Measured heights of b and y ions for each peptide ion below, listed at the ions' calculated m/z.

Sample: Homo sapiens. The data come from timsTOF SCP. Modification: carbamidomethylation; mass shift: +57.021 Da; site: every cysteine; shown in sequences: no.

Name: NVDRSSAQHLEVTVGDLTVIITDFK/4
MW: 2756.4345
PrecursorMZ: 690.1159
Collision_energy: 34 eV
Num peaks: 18
294.18 90 y2
409.21 40 y3
468.77 100 y8++
510.26 52 y4
554.78 71 b10++
619.30 69 b11++
623.34 30 y5
668.83 50 b12++
719.36 56 b13++
730.35 31 b7
736.42 71 y6
768.89 73 b14++
797.40 68 b15++
835.49 51 y7
854.92 69 b16++
936.54 48 y8
995.47 55 b9
1049.62 36 y9

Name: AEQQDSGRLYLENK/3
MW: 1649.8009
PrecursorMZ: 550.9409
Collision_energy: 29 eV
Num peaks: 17
261.16 90 y2
329.15 54 b3
390.20 57 y3
457.20 50 b4
468.27 99 y7++
496.78 100 y8++
503.28 57 y4
540.30 68 y9++
574.77 25 b10++
597.81 51 y10++
661.84 79 y11++
666.35 45 y5
725.87 73 y12++
779.43 38 y6
790.39 47 y13++
992.55 46 y8
1079.58 17 y9

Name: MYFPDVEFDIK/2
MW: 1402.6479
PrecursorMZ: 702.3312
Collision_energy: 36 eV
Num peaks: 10
260.20 66 y2
295.11 100 b2
442.18 68 b3
522.29 32 y4
651.33 40 y5
750.40 49 y6
865.43 38 y7
962.48 88 y8
1109.55 39 y9
1272.61 17 y10

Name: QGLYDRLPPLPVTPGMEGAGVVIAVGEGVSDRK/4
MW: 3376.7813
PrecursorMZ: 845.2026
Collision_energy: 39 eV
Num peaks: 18
299.17 45 b3
423.73 5 b7++
472.25 100 b8++
577.32 38 b10++
661.36 53 y6
675.38 25 b12++
725.91 59 b13++
733.36 49 b6
790.41 37 y7
821.94 49 y17++
846.45 27 b7
847.43 41 y8
868.46 56 b16++
915.97 25 y19++
964.50 52 y20++
1015.02 34 y21++
1017.53 52 y10
1153.64 37 b10

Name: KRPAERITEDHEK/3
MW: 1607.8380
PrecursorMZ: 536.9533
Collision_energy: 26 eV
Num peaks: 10
285.20 49 b2
413.21 71 y3
514.26 100 y8++
582.34 51 b5
598.82 64 b10++
614.30 78 y10++
667.35 62 b11++
731.87 52 b12++
740.88 90 y12++
871.42 45 y7

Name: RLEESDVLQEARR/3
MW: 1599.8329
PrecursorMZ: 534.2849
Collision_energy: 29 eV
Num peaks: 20
201.63 42 y3++
330.18 52 y5++
365.67 35 b6++
386.72 22 y6++
399.24 32 b3
402.26 36 y3
436.26 64 y7++
528.28 100 b4
531.30 45 y4
537.29 46 y9++
601.81 42 y10++
615.31 17 b5
659.36 28 y5
666.33 46 y11++
713.87 28 b12++
722.87 58 y12++
730.34 66 b6
772.44 13 y6
829.41 64 b7
942.49 43 b8

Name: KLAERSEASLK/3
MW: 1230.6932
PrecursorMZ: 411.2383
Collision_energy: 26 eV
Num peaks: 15
260.20 74 y2
347.23 61 y3
418.27 59 y4
442.27 66 b4
443.24 31 b8++
486.76 80 b9++
495.76 100 y9++
543.30 57 b10++
552.31 90 y10++
598.37 43 b5
634.34 29 y6
685.40 47 b6
885.48 25 b8
972.51 62 b9
990.52 48 y9

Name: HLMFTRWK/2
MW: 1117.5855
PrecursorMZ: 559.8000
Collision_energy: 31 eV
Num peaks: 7
251.15 43 b2
333.19 67 y2
382.19 100 b3
489.29 29 y3
737.41 74 y5
868.45 53 y6
981.53 70 y7

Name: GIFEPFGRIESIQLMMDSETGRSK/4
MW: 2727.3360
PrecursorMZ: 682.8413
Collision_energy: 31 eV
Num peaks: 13
440.21 70 y8++
447.27 25 y4
505.73 54 y9++
548.32 36 y5
571.25 78 y10++
627.79 100 y11++
677.36 40 y6
691.34 15 b6
737.89 60 b13++
748.37 63 b7
764.39 41 y7
879.42 48 y8
1146.59 30 b10